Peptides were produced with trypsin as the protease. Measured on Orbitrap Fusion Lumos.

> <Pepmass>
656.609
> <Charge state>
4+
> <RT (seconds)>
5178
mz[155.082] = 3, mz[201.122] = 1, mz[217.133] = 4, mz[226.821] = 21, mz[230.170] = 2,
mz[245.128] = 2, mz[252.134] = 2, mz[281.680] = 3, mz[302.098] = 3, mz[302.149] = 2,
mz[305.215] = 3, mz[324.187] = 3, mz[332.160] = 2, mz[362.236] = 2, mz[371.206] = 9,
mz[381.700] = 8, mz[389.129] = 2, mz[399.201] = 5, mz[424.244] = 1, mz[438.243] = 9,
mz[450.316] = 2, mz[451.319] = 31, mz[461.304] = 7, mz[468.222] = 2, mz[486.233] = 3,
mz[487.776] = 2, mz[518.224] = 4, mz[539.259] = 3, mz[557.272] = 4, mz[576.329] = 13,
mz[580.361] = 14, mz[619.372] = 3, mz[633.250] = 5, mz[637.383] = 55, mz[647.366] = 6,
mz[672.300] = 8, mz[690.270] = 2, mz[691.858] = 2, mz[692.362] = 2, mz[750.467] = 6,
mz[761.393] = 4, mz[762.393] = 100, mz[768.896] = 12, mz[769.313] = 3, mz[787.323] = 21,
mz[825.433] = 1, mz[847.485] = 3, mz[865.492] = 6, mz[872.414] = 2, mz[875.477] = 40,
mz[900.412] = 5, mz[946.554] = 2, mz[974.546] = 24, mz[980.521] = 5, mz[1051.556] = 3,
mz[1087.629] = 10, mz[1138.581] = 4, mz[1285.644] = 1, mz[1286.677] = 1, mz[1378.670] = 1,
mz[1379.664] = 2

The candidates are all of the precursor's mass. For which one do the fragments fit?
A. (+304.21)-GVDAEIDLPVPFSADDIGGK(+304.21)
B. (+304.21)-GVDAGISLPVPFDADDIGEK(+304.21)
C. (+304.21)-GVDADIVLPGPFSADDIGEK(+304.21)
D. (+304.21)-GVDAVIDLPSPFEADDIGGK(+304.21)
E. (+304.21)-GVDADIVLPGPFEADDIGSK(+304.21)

Pick C, (+304.21)-GVDADIVLPGPFSADDIGEK(+304.21).

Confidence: firm
Ions assigned:
451.319  y1
580.361  y2
637.383  y3
750.467  y4
865.492  y5
980.521  y6
1051.556  y7
1138.581  y8
691.858  y10^2
768.896  y12^2
825.433  y13^2
362.236  b1
461.304  b2
576.329  b3
647.366  b4
762.393  b5
875.477  b6
974.546  b7
1087.629  b8
281.680  y2-18^2
619.372  y3-18
847.485  y5-18
424.244  y5-18^2
946.554  a7
155.082  PG internal
217.133  PF-28 internal
245.128  PF internal
252.134  PGP internal
302.098  DAD internal
302.149  GPF internal
332.160  PFS internal
389.129  SADD internal
399.201  PGPF internal
486.233  PGPFS internal
518.224  PFSAD internal
557.272  PGPFSA internal
633.250  PFSADD internal
305.215  whole tag
692.362  y10^2 M+1